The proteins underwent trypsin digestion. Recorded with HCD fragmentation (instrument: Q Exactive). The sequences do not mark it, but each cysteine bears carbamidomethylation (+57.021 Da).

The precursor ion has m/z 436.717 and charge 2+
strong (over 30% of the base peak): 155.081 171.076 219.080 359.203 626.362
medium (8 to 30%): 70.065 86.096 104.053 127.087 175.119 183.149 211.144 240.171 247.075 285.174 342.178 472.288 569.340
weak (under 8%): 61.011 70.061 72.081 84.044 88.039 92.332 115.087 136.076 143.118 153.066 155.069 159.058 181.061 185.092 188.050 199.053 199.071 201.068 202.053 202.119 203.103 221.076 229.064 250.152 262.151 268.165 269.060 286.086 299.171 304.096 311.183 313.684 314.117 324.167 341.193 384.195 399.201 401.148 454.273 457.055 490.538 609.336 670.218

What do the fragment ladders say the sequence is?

Charge 2+ and m/z 436.717 put the neutral mass of the precursor at 871.419 Da.

Stepping through the y ions from the C-terminus, beginning from water plus a proton (19.018):
y1 175.119: +156.101 = R
y2 262.151: +87.032 = S
y3 359.203: +97.052 = P
y4 472.288: +113.085 = L/I
y5 569.340: +97.052 = P
y6 626.362: +57.022 = G
Delta (MH+ - last y): 246.06 = possibly D + M (order not shown)

b series, read from the N-terminus, beginning at a proton (1.007):
b2 247.075: +246.068 = possibly D + M (order not shown)
b3 304.096: +57.021 = G
b4 401.148: +97.052 = P

Combined: [gap 246.068]GPLPSR. These steps give only the mass of each gap. Any L could be I.

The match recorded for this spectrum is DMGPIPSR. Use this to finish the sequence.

246.068 Da is DM, whose residues add up to 246.067.
Its calculated mass is 871.422 Da, and the precursor gives 871.419.

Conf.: 0.99
Fragment annotation: P immonium (70.07), L/I immonium (86.10), a1 (88.04), M immonium (104.05), int(GP-CO) (127.09), int(GP) (155.08), y1 (175.12), int(PI-CO) (183.15), int(PS) (185.09), int(PI) (211.14), a2 (219.08), b2-H2O (229.06), b2 (247.08), y2 (262.15), int(GPI) (268.17), y5++ (285.17), b3-H2O (286.09), b3 (304.10), y6++ (313.68), y3-H2O (341.19), y3-NH3 (342.18), y3 (359.20), b4 (401.15), y4-H2O (454.27), y4 (472.29), y5 (569.34), y6-NH3 (609.34), y6 (626.36)